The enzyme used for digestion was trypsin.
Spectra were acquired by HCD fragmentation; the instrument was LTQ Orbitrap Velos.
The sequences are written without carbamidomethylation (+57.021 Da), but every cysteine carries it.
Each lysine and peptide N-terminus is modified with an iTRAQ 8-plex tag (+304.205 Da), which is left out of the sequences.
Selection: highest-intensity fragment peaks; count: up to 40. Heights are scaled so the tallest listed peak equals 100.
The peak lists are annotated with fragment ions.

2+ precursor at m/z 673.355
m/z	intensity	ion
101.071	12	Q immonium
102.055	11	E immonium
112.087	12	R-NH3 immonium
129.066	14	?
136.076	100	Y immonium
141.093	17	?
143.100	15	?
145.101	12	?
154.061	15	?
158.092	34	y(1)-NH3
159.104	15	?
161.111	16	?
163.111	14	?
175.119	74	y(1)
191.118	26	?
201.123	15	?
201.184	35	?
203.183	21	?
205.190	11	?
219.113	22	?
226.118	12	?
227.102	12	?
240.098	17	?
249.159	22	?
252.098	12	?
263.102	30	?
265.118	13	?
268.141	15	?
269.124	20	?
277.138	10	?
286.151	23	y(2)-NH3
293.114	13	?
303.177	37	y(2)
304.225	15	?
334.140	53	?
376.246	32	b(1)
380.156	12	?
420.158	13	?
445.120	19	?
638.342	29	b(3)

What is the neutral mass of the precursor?
The expression (m/z − 1.00728) × 2 evaluates to 1344.695 Da.

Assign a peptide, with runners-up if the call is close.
{"AFDLYEQR": 0.99}

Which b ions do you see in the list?
b1 and b3.